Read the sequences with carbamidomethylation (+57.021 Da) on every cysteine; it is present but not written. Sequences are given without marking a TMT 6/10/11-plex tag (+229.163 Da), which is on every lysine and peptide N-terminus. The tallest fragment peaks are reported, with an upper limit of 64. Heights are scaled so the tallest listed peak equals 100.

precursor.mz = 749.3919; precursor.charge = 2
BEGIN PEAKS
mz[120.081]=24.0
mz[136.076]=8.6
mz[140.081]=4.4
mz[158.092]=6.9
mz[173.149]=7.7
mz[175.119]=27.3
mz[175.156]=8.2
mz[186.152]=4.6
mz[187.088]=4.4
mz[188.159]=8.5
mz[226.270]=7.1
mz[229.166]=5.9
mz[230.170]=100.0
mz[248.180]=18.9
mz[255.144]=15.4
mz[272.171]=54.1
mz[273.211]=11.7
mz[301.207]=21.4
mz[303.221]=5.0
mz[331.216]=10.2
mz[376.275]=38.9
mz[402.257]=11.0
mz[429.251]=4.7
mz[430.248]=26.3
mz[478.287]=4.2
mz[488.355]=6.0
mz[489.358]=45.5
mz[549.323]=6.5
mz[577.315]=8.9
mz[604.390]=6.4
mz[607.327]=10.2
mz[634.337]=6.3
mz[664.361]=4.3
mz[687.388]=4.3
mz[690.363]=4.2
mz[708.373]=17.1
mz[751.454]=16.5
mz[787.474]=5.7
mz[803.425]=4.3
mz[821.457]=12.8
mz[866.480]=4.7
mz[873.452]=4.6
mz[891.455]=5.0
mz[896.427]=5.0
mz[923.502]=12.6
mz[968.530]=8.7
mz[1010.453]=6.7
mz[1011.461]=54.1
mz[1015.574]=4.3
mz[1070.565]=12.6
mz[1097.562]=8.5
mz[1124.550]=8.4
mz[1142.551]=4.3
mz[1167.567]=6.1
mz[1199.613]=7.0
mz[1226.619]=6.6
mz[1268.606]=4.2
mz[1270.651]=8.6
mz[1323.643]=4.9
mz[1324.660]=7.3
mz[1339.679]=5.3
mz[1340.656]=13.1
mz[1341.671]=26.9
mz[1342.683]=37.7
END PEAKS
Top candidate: TFETIFEEPR
Reliability: 99%
Lower-ranked matches: none
PTMs: only the fixed ones; Chemical formula: C66[13C]4H105N14[15N]O21; Bonds covered: 9 of 9; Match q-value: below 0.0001; Measured neutral mass: 1496.769 Da
Matched peaks:
mz,ion
230.170,tag ion
272.171,y2
175.119,y1
120.081,F immonium
708.373,b4
255.144,y2-NH3
821.457,b5
331.216,b1
607.327,b3
968.530,b6
1097.562,b7
158.092,y1-NH3
1226.619,b8
1167.567,y9
891.455,y7
303.221,a1
1323.643,b9
873.452,y7-H2O
690.363,b4-H2O
478.287,b2

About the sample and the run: Sample from Homo sapiens. Recorded for this sample: strain: SaOS-2; material: osteosarcoma cells; tmt mix: MST4 overexpression and empty vector control, three replicates each. Digestion was done with trypsin. Mass spectrometer: Orbitrap Fusion. Fragmentation method: HCD.